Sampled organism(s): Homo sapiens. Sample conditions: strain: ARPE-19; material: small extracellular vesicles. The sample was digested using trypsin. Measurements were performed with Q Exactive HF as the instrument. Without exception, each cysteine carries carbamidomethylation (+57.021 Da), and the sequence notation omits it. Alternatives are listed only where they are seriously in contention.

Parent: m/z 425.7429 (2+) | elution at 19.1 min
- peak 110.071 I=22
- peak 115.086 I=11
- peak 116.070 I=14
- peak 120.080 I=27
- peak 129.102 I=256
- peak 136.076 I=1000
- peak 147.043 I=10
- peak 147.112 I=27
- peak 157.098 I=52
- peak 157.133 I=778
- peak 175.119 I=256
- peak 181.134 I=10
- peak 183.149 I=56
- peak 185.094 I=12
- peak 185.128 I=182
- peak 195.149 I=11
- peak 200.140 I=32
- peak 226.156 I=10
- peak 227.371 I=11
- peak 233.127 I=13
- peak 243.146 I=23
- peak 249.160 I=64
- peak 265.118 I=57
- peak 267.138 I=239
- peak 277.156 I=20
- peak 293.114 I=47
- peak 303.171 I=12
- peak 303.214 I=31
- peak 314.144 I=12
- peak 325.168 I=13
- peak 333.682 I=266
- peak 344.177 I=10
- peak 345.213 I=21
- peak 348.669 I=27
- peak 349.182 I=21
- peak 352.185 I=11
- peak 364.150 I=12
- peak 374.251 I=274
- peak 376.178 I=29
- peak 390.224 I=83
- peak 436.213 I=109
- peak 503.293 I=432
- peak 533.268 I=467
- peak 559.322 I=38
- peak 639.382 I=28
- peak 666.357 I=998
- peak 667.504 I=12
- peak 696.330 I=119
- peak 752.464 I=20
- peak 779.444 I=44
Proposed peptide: ALYEAKR (prob. 0.99)
PTMs: none; Theoretical neutral mass: 849.4709 Da; Mass error: +0.5 ppm; Share of listed intensity explained: 73%; Bonds covered: 6 of 6; Taxon: Homo sapiens; Measured neutral mass: 849.471 Da
Ion assignments: {"136.076": "immonium Y", "157.133": "a2", "175.119": "y1", "185.128": "b2", "200.140": "int. AK", "243.146": "y4-H2O++", "249.160": "int. LY-CO", "265.118": "int. YE-CO", "277.156": "int. LY", "293.114": "int. YE", "303.214": "y2", "325.168": "y5-NH3++", "333.682": "y5++", "364.150": "int. YEA", "374.251": "y3", "390.224": "y6++", "503.293": "y4", "666.357": "y5", "779.444": "y6"}